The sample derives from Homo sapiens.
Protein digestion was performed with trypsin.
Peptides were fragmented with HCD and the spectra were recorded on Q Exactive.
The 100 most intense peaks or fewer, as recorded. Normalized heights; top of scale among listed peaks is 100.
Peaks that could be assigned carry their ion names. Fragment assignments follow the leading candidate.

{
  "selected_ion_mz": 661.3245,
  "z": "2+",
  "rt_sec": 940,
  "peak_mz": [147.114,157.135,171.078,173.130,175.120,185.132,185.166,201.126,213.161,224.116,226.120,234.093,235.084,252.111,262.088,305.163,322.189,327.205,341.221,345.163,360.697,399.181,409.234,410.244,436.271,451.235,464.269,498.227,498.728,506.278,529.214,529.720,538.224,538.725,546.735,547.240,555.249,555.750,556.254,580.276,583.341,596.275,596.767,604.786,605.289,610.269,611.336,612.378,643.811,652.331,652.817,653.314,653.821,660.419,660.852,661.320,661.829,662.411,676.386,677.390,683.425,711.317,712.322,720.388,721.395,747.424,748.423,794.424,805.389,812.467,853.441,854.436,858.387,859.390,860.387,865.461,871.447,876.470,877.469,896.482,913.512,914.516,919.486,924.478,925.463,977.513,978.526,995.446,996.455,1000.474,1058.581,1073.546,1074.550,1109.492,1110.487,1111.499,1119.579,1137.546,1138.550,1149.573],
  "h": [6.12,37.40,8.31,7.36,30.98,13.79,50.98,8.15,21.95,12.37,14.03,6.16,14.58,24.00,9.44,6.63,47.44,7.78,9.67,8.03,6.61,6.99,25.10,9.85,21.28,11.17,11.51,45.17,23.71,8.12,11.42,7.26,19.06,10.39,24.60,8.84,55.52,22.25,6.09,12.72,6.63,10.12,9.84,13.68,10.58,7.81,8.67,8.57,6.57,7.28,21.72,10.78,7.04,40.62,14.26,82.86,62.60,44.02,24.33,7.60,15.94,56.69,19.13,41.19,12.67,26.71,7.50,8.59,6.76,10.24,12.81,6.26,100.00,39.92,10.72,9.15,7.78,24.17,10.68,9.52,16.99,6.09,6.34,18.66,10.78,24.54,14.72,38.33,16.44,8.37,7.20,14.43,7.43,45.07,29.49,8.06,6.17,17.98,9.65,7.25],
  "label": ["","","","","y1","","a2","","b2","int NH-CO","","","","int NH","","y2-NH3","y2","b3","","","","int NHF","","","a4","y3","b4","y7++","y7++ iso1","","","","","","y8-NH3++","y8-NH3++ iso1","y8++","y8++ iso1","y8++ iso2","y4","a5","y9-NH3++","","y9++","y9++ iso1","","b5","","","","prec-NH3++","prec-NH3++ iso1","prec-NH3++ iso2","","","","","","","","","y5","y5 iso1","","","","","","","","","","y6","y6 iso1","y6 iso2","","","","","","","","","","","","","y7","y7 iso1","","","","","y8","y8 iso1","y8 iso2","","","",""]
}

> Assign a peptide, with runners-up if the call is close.
LVNHFMEEFR 0.99
Likely interfering peptide: RGPVWQEAPQLPVDPHR [z=3] - y3 = 409.234, y6 = 720.388, b7 = 853.441, b8 = 924.478, y9 = 1058.581